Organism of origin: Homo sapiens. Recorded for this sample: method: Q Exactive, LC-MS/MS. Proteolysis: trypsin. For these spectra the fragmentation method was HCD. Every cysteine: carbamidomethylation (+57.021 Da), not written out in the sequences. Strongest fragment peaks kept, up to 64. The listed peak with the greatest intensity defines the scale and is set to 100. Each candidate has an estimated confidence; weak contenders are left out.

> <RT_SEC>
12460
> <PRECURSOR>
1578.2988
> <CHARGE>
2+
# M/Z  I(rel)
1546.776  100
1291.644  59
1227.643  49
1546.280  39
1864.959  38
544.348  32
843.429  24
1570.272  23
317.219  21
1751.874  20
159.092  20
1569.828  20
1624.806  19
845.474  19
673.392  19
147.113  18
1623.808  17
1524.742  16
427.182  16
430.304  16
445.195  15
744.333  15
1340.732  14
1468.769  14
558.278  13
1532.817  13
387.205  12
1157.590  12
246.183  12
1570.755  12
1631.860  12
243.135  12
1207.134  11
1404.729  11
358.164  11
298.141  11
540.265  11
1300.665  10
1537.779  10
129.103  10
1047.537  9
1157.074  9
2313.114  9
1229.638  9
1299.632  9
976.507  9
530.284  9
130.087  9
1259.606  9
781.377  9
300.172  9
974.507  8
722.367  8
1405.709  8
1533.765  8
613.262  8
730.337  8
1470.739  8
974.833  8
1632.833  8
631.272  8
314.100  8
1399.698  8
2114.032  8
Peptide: LEDSLWVSLTDQHVQLPM[Oxidation]AMTAENLAVK - high / LEDSLWVSLTDQHVQLPMAM[Oxidation]TAENLAVK - very low
The doubt is over which residue is modified.
Modifications: oxidation on M18; Mass error: +4.8 ppm; Source protein: 3-ketoacyl-CoA thiolase, mitochondrial (ACAA2, P42765); Residues: 144-171; Neutral mass: 3154.583 Da; Residues whose order the peaks leave open: L1-E2, W6-V7, S8-D11, Q12-H13, P17-A19, T21-A22
Labelled peaks for the first candidate: 129.103 (y_1-H2O+); 130.087 (y_1-NH3+); 147.113 (y_1+); 159.092 (imm. W); 243.135 (b_2+); 246.183 (y_2+); 300.172 (internal LW); 317.219 (y_3+); 358.164 (b_3+); 387.205 (internal SLW); 427.182 (b_4-H2O+); 430.304 (y_4+); 445.195 (b_4+); 530.284 (a_5+); 540.265 (b_5-H2O+); 544.348 (y_5+); 558.278 (b_5+); 673.392 (y_6+); 843.429 (b_7+); 845.474 (y_8+); 976.507 (y_9+); 1157.074 (y_21++); 1227.643 (y_12-CH4SO+); 1259.606 (b_11+); 1291.644 (y_12+); 1340.732 (y_13-CH4SO+); 1404.729 (y_13+); 1524.742 (b_13+); 1623.808 (b_14+); 1624.806 (b_14+ iso1); 1631.860 (y_15+); 1751.874 (b_15+); 1864.959 (b_16+)